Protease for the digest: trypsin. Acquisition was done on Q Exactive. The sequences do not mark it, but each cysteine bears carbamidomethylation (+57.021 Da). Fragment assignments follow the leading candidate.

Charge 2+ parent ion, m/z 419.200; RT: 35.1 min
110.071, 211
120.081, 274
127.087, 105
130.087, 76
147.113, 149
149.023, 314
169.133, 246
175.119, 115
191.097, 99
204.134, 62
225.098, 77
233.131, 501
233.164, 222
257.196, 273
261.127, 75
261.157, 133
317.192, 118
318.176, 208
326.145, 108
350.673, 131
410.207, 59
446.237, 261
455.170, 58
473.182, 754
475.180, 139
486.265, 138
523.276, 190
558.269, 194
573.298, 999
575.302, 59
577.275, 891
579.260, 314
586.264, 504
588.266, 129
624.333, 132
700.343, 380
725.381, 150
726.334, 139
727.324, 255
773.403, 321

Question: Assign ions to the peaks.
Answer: y1 +R 175.12; y3 +AA 317.19; y4 +E 446.24; y5 +M 577.28; b2 +M[+15.9949]I 261.13; a2 233.13

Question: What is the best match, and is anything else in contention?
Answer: M[+15.9949]IMEAAR, 98%
Further peaks fit a co-eluting peptide: HSTM[+15.9949]LVGPTGGGK, 3+, precursor 419.88. Ions: y1 147.11; y2 204.13; b2 225.10; y3 261.16; y4 318.18; b3 326.15; b4 473.18; y7 573.30; b5 586.26